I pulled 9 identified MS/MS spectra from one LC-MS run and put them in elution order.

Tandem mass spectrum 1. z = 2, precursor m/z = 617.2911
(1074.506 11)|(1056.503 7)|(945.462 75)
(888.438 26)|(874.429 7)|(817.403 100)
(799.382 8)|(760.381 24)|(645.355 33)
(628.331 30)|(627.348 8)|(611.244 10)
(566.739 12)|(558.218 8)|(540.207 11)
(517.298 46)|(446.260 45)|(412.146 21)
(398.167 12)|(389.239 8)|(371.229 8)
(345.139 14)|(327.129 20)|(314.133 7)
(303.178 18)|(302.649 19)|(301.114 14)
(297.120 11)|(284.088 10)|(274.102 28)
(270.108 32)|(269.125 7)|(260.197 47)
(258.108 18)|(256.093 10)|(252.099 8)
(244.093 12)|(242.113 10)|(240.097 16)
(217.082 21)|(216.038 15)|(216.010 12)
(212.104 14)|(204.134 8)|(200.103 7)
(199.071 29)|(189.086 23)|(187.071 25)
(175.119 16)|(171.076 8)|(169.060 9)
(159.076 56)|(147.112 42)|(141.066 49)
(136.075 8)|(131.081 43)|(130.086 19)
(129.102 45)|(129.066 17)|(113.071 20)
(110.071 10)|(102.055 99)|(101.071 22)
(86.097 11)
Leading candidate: ASEGAGDQAGELK at M+1
Estimated confidence: 99%
Could also be: none found
Labelled peaks: 86.097 = L/I immonium, 101.071 = Q immonium, 102.055 = E immonium, 129.066 = internal GA, 129.102 = y1-H2O, 130.086 = y1-NH3, 131.081 = a2, 141.066 = b2-H2O, 147.112 = y1, 159.076 = b2, 169.060 = internal EG-H2O, 187.071 = internal EG, 189.086 = internal SE-CO, 199.071 = internal SE-H2O, 200.103 = internal QA, 217.082 = internal SE, 240.097 = internal EGA-H2O, 244.093 = internal DQ, 256.093 = internal SEG-H2O, 258.108 = internal EGA, 260.197 = y2, 270.108 = b3-H2O, 274.102 = internal SEG, 301.114 = internal GDQ, 327.129 = b4-H2O, 345.139 = b4, 371.229 = y3-H2O, 389.239 = y3, 398.167 = b5-H2O, 446.260 = y4, 517.298 = y5, 627.348 = y6-H2O, 628.331 = y6-NH3, 645.355 = y6, 760.381 = y7, 817.403 = y8, 888.438 = y9, 945.462 = y10, 1056.503 = y11-H2O, 1074.506 = y11

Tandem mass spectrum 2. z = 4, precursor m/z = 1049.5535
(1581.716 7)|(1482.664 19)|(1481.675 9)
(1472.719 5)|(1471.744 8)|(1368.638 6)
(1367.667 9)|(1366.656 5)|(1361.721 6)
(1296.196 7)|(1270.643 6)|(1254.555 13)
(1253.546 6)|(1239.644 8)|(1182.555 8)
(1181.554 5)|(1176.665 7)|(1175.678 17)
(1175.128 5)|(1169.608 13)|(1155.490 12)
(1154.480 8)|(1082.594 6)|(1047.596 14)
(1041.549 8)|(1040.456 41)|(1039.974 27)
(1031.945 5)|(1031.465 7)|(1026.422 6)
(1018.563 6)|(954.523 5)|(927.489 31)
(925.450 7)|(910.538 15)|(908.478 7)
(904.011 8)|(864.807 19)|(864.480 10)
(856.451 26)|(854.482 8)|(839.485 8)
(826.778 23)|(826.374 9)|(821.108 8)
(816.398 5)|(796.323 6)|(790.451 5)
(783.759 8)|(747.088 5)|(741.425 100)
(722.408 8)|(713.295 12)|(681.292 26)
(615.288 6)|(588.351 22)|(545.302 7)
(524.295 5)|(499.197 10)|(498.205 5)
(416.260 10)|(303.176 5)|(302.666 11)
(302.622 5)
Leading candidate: RLEVEIVAHKPAVHQVTQQGQELMSNTELADPVEIQR at M+2
Estimated confidence: 95%
Could also be: none found
Labelled peaks: 303.176 = y2, 416.260 = y3, 524.295 = b9 2+, 545.302 = y4, 588.351 = b10 2+, 722.408 = b6-H2O, 741.425 = y6, 783.759 = b21 3+, 790.451 = b14 2+, 826.778 = b22 3+, 839.485 = b7, 854.482 = b15 2+, 856.451 = y7, 864.480 = b23 3+, 864.807 = b23 3+ isotope, 904.011 = b16 2+, 910.538 = b8, 927.489 = y8, 1018.563 = b18 2+, 1047.596 = b9, 1082.594 = b19 2+, 1169.608 = y10, 1175.128 = b21 2+, 1175.678 = b10, 1239.644 = b22 2+, 1270.643 = y11, 1296.196 = b23 2+, 1361.721 = b24 2+, 1367.667 = y12-NH3, 1471.744 = y13

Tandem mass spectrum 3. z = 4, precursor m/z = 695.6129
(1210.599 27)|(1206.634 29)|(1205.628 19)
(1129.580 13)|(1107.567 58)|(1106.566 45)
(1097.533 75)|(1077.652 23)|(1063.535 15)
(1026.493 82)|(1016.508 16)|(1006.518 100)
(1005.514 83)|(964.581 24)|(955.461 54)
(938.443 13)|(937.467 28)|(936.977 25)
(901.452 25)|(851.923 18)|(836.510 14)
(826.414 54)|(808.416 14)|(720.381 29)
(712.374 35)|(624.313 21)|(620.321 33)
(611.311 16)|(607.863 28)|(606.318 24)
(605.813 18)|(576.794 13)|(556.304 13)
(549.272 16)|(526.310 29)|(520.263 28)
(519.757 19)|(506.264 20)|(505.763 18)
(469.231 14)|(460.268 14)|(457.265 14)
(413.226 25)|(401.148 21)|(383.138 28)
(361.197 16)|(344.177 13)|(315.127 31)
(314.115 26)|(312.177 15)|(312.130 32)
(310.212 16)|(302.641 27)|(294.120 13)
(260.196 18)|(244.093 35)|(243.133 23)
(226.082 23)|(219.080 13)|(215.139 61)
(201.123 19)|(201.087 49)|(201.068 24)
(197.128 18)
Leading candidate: LTIEIKDLQAENEALAAENGELTHR at M+1
Estimated confidence: 90%
Could also be: none found
Labelled peaks: 197.128 = b2-H2O, 215.139 = b2, 310.212 = b3-H2O, 312.177 = y2, 315.127 = internal AEN, 413.226 = y3, 457.265 = b4, 469.231 = y8-H2O 2+, 526.310 = y4, 549.272 = y10 2+, 605.813 = y11 2+, 606.318 = y11 2+ isotope, 712.374 = y6, 808.416 = y7-H2O, 826.414 = y7, 938.443 = y8-NH3, 955.461 = y8, 1026.493 = y9, 1097.533 = y10

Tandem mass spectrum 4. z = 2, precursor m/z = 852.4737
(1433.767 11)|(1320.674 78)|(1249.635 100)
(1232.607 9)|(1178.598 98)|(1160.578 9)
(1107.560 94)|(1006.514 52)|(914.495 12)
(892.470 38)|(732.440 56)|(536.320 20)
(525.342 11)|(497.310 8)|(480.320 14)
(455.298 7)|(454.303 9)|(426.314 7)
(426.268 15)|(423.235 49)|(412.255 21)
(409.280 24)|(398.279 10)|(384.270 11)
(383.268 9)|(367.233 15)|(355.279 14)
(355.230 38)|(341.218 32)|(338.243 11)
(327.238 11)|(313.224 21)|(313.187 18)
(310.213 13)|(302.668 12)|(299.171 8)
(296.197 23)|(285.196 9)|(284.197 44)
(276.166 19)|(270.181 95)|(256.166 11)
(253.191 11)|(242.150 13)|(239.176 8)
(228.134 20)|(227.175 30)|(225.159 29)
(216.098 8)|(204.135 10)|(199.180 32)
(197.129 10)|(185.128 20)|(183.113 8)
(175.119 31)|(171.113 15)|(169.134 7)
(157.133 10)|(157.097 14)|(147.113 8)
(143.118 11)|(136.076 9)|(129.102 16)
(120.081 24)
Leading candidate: VGLLAAATNC(+57.02)PVIFTR at M+1
Estimated confidence: 99%
Could also be: none found
Labelled peaks: 120.081 = F immonium, 129.102 = a2, 143.118 = internal GL-CO, 157.097 = b2, 157.133 = internal LA-CO, 169.134 = internal PV-CO, 171.113 = internal GL, 175.119 = y1, 185.128 = internal LA, 197.129 = internal PV, 199.180 = internal LL-CO, 216.098 = internal TN, 227.175 = internal LL, 256.166 = internal LAA, 270.181 = b3, 276.166 = y2, 284.197 = internal GLL, 310.213 = internal PVI, 383.268 = b4, 423.235 = y3, 454.303 = b5, 525.342 = b6, 536.320 = y4, 732.440 = y6, 892.470 = y7, 1006.514 = y8, 1107.560 = y9, 1160.578 = y10-H2O, 1178.598 = y10, 1232.607 = y11-NH3, 1249.635 = y11, 1320.674 = y12, 1433.767 = y13

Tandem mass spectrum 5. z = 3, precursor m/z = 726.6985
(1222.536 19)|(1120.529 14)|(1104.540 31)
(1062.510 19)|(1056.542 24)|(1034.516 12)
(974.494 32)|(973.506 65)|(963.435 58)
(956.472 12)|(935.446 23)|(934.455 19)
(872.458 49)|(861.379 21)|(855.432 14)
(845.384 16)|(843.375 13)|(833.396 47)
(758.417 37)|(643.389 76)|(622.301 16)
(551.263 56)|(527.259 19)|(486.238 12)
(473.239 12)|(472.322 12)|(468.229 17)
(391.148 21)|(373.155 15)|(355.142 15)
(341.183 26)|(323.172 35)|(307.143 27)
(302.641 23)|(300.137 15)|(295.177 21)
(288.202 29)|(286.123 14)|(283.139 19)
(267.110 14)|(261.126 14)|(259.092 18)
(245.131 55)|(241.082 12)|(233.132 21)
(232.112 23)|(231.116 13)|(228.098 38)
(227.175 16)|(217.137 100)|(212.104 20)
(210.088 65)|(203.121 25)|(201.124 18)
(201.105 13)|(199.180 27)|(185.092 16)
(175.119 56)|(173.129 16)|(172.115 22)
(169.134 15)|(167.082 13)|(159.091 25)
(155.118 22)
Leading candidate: MLLDPM(+15.99)GSIVMTNDGNAILR at M+1
Estimated confidence: 85%
Could also be: MLLDPMGSIVM(+15.99)TNDGNAILR at M+1 [10%]
The doubt is over which residue is modified.
Labelled peaks, assuming the first: 175.119 = y1, 217.137 = a2, 245.131 = b2, 288.202 = y2, 472.322 = y4, 473.239 = b4, 643.389 = y6, 758.417 = y7, 843.375 = b8-H2O, 855.432 = y8-NH3, 861.379 = b8, 872.458 = y8, 973.506 = y9, 1104.540 = y10

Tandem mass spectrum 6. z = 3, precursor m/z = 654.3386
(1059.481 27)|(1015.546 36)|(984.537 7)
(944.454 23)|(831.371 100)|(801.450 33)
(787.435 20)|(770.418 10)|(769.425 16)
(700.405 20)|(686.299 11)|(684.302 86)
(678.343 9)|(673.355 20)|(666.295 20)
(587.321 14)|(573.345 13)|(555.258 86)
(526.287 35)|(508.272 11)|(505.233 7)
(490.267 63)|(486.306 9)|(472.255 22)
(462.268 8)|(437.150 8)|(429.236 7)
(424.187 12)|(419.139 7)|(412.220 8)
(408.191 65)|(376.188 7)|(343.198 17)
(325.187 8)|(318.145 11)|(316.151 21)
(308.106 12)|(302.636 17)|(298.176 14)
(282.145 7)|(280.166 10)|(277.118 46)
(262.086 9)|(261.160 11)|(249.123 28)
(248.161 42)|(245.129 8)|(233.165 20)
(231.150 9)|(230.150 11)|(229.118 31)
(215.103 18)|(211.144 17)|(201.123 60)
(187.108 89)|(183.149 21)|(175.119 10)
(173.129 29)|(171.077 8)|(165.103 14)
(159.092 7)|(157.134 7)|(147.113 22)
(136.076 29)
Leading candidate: DVKFPLSLDLFEFC(+57.02)TK at M+2
Estimated confidence: 99%
Could also be: none found
Labelled peaks: 147.113 = y1, 173.129 = internal LS-CO, 183.149 = internal PL-CO, 187.108 = a2, 201.123 = internal LS, 211.144 = internal PL, 215.103 = b2, 229.118 = internal LD, 230.150 = y2-H2O, 233.165 = internal LF-CO, 245.129 = internal FP, 248.161 = y2, 249.123 = internal FE-CO, 261.160 = internal LF, 262.086 = internal C(+57.02)T, 277.118 = internal FE, 280.166 = internal PLS-H2O, 298.176 = internal PLS, 308.106 = internal FC(+57.02), 316.151 = internal SLD, 325.187 = b3-H2O, 343.198 = b3, 376.188 = internal DLF, 408.191 = y3, 419.139 = internal EFC(+57.02)-H2O, 424.187 = internal FEF, 429.236 = internal LSLD, 437.150 = internal EFC(+57.02), 462.268 = a4, 472.255 = b4-H2O, 486.306 = internal KFPL, 490.267 = b4, 505.233 = internal DLFE, 508.272 = b9 2+, 526.287 = internal PLSLD, 555.258 = y4, 587.321 = b5, 666.295 = y5-H2O, 684.302 = y5, 700.405 = b6, 769.425 = b7-H2O, 787.435 = b7, 831.371 = y6, 944.454 = y7, 1015.546 = b9, 1059.481 = y8

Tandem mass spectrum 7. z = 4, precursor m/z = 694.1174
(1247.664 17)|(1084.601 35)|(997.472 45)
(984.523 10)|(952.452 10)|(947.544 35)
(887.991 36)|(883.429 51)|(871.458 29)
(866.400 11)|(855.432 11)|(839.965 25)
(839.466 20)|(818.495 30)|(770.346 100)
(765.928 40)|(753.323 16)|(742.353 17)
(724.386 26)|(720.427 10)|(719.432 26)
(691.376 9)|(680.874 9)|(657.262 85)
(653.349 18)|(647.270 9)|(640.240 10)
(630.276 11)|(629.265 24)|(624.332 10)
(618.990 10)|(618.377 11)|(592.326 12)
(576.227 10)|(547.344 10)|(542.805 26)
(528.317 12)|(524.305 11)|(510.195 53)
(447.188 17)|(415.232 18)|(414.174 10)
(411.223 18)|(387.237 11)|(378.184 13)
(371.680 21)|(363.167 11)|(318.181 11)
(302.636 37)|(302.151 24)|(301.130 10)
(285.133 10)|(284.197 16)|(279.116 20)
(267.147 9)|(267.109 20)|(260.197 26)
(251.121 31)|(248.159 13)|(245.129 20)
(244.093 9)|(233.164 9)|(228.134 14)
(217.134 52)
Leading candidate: NEEHFLINPFGLLYHEVTASSLIK at M+2
Estimated confidence: 99%
Could also be: none found
Labelled peaks: 217.134 = internal PF-CO, 228.134 = internal IN, 244.093 = b2, 245.129 = internal PF, 260.197 = y2, 267.109 = internal EH, 284.197 = internal GLL, 285.133 = internal HF, 301.130 = internal YH, 302.151 = internal PFG, 318.181 = internal FGL, 414.174 = internal EHF, 415.232 = internal PFGL, 510.195 = b4, 528.317 = internal PFGLL, 542.805 = y10 2+, 547.344 = y5, 592.326 = y16 3+, 618.377 = y6, 624.332 = y11 2+, 629.265 = a5, 640.240 = b5-NH3, 657.262 = b5, 680.874 = y12 2+, 691.376 = internal PFGLLY, 719.432 = y7, 742.353 = a6, 753.323 = b6-NH3, 765.928 = y14 2+, 770.346 = b6, 818.495 = y8, 839.466 = y15 2+, 839.965 = y15 2+ isotope, 855.432 = a7, 866.400 = b7-NH3, 883.429 = b7, 887.991 = y16 2+, 947.544 = y9, 997.472 = b8, 1084.601 = y10, 1247.664 = y11

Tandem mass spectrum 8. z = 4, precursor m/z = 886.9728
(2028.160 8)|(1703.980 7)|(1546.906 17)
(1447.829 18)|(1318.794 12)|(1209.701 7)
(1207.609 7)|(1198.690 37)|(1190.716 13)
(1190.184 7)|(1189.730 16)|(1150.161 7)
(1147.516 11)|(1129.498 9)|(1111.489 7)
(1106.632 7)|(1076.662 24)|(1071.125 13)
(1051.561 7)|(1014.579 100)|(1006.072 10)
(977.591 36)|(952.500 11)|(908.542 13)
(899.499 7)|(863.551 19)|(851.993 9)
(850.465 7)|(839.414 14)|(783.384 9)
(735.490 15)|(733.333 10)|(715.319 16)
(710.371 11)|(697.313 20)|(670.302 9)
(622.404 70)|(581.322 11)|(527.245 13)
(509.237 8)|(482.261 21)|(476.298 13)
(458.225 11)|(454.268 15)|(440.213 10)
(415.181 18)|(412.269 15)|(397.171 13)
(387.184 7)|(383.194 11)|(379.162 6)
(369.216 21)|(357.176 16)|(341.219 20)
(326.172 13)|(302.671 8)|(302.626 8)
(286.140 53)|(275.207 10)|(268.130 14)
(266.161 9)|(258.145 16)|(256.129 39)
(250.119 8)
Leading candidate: DGIATSSTPSTEPSALPDLGVVEELVNGALPLHKK at M+2
Estimated confidence: 99%
Could also be: none found
Labelled peaks: 256.129 = internal PSA, 258.145 = a3, 266.161 = internal HK, 268.130 = b3-H2O, 275.207 = y2, 286.140 = b3, 326.172 = internal LPD, 357.176 = b4, 369.216 = internal PSAL, 383.194 = internal PDLG, 412.269 = y3, 415.181 = internal PSTE, 440.213 = b5-H2O, 458.225 = b5, 476.298 = internal PLHK, 482.261 = internal PDLGV, 527.245 = b6-H2O, 622.404 = y5, 715.319 = b8-H2O, 733.333 = b8, 735.490 = y6, 851.993 = y16 2+, 863.551 = y8, 908.542 = y17 2+, 977.591 = y9, 1006.072 = y19-NH3 2+, 1014.579 = y19 2+, 1071.125 = y20 2+, 1076.662 = y10, 1106.632 = y21 2+, 1129.498 = b12-H2O, 1147.516 = b12, 1150.161 = y22 2+, 1189.730 = y11, 1190.184 = y23-NH3 2+, 1198.690 = y23 2+, 1318.794 = y12, 1447.829 = y13, 1546.906 = y14, 2028.160 = y19

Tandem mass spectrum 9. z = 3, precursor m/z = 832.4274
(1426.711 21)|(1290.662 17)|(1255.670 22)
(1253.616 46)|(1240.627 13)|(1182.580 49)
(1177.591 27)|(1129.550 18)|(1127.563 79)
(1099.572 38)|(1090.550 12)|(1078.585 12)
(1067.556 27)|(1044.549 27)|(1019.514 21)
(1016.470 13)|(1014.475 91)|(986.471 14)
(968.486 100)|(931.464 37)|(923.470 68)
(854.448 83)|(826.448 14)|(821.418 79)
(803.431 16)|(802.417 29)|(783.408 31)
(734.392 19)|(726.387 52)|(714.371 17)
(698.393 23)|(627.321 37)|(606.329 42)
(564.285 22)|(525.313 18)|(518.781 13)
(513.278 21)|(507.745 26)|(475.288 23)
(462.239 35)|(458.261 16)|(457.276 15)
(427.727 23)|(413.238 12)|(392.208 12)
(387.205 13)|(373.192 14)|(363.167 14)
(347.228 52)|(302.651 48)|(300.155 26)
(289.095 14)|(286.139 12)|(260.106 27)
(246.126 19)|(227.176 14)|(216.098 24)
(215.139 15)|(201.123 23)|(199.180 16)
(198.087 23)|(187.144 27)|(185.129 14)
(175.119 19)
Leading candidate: NRLENVGAC(+57.02)LLADVFSQMQSLK at M+2
Estimated confidence: 99%
Could also be: none found
Labelled peaks: 185.129 = internal LA, 198.087 = internal SQ-H2O, 199.180 = internal LL-CO, 201.123 = internal SL, 216.098 = internal SQ, 227.176 = internal LL, 260.106 = internal QM, 286.139 = internal ADV, 289.095 = internal GAC(+57.02), 300.155 = internal LAD, 347.228 = y3, 363.167 = internal FSQ, 387.205 = internal C(+57.02)LL, 392.208 = b7 2+, 413.238 = internal LLAD, 427.727 = b8 2+, 457.276 = y4-H2O, 458.261 = y4-NH3, 475.288 = y4, 507.745 = b9 2+, 513.278 = b4, 564.285 = b10 2+, 606.329 = y5, 627.321 = b5, 698.393 = a6, 726.387 = b6, 734.392 = y6, 783.408 = b7, 821.418 = y7, 826.448 = a8, 854.448 = b8, 968.486 = y8, 1014.475 = b9, 1067.556 = y9, 1099.572 = a10, 1127.563 = b10, 1182.580 = y10, 1253.616 = y11, 1426.711 = b13

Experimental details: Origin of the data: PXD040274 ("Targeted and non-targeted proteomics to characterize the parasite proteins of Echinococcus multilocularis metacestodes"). Sample source (organism): Echinococcus multilocularis. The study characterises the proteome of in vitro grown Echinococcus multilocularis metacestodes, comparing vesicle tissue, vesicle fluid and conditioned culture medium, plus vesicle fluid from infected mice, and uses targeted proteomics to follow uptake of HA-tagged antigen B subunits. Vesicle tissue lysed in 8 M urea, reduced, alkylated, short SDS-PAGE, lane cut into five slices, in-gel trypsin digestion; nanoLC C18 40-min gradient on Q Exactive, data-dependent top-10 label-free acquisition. The sample: material: metacestode vesicle tissue; method: nanoLC C18, Q Exactive, data-dependent label-free. enzyme=trypsin. Which fragmentation method? HCD.